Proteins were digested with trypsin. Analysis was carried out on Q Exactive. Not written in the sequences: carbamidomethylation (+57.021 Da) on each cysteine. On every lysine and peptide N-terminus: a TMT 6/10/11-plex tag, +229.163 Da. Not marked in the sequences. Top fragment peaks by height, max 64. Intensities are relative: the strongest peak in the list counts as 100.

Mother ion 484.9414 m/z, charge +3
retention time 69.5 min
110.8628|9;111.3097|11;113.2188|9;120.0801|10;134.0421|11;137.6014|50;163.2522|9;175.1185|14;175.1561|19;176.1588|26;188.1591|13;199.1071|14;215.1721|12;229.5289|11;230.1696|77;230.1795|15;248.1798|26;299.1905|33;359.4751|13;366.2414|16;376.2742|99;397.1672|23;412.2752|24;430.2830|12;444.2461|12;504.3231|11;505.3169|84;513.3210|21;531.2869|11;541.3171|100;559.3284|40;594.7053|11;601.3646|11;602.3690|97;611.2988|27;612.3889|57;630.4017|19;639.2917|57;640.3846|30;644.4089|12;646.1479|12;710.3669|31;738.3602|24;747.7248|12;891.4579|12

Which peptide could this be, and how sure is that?
S[+79.9663]LEVIPEK (99%)

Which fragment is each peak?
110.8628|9 ?;111.3097|11 ?;113.2188|9 ?;120.0801|10 ?;134.0421|11 ?;137.6014|50 ?;163.2522|9 ?;175.1185|14 ?;175.1561|19 ?;176.1588|26 ?;188.1591|13 ?;199.1071|14 ?;215.1721|12 ?;229.5289|11 ?;230.1696|77 intact tag;230.1795|15 ?;248.1798|26 ?;299.1905|33 ?;359.4751|13 ?;366.2414|16 ?;376.2742|99 y1;397.1672|23 b1;412.2752|24 b2-H3PO4;430.2830|12 ?;444.2461|12 ?;504.3231|11 ?;505.3169|84 y2;513.3210|21 ?;531.2869|11 ?;541.3171|100 b3-H3PO4;559.3284|40 ?;594.7053|11 ?;601.3646|11 ?;602.3690|97 y3;611.2988|27 a3;612.3889|57 ?;630.4017|19 ?;639.2917|57 b3;640.3846|30 b4-H3PO4;644.4089|12 ?;646.1479|12 ?;710.3669|31 a4;738.3602|24 b4;747.7248|12 ?;891.4579|12 ?

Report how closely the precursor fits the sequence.
Theoretical m/z 484.9420; mass error -1.3 ppm.

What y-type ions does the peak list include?
y1, y2 and y3.

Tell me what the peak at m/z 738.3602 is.
m/z 738.3602 is due to b4, that is, the first 4 residues (SLEV), charge 1+.

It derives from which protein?
Inactive phospholipase C-like protein 2 (PLCL2, Q9UPR0), residues 1113 to 1120.